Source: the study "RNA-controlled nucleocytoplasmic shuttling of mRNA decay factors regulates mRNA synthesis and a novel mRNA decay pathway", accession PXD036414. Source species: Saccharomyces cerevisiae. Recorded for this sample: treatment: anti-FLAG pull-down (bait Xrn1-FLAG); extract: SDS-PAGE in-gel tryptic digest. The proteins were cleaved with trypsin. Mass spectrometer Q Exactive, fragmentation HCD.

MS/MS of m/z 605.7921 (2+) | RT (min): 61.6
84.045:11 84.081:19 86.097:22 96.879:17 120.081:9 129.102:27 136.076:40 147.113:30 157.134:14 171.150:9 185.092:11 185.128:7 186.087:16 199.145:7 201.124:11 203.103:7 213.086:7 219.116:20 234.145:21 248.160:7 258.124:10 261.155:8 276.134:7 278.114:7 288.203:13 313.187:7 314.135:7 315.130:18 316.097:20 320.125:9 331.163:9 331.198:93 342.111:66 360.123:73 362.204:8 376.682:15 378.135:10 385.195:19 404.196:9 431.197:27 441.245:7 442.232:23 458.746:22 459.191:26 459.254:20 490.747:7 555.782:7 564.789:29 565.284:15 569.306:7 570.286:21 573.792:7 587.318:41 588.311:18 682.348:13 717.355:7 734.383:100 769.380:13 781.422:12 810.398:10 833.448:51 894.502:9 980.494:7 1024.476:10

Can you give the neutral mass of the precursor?
From (m/z − 1.00728) × 2 we get 1209.570 Da.

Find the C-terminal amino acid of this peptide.
K, lysine.

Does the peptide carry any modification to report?
Modified: yes (oxidation on M3).

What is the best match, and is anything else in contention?
ETM[Oxidation]VFQQPSK
P(correct): 99%

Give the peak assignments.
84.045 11 E-H2O immonium
84.081 19 K-NH3 immonium
86.097 22 unknown
96.879 17 unknown
120.081 9 F immonium
129.102 27 y1-H2O
136.076 40 unknown
147.113 30 y1
157.134 14 unknown
171.150 9 unknown
185.092 11 internal-PS
185.128 7 unknown
186.087 16 unknown
199.145 7 unknown
201.124 11 unknown
203.103 7 a2
213.086 7 b2-H2O
219.116 20 unknown
234.145 21 y2
248.160 7 unknown
258.124 10 unknown
261.155 8 unknown
276.134 7 internal-FQ
278.114 7 unknown
288.203 13 unknown
313.187 7 y3-H2O
314.135 7 b3-CH4SO
315.130 18 unknown
316.097 20 unknown
320.125 9 unknown
331.163 9 unknown
331.198 93 y3
342.111 66 unknown
360.123 73 b3-H2O
362.204 8 unknown
376.682 15 unknown
378.135 10 b3
385.195 19 unknown
404.196 9 internal-FQQ
431.197 27 unknown
441.245 7 y4-H2O
442.232 23 y4-NH3
458.746 22 y8-CH4SO^2+
459.191 26 b4-H2O
459.254 20 y4
490.747 7 y8^2+
555.782 7 unknown
564.789 29 unknown
565.284 15 unknown
569.306 7 y5-H2O
570.286 21 y5-NH3
573.792 7 prec-CH4SO^2+
587.318 41 y5
588.311 18 unknown
682.348 13 unknown
717.355 7 y6-NH3
734.383 100 y6
769.380 13 unknown
781.422 12 unknown
810.398 10 unknown
833.448 51 y7
894.502 9 unknown
980.494 7 y8
1024.476 10 unknown

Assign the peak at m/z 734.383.
m/z 734.383 is y6: the last 6 residues (FQQPSK), charge 1+.

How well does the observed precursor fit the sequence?
The theoretical m/z is 605.7923, which gives an error of -0.3 ppm.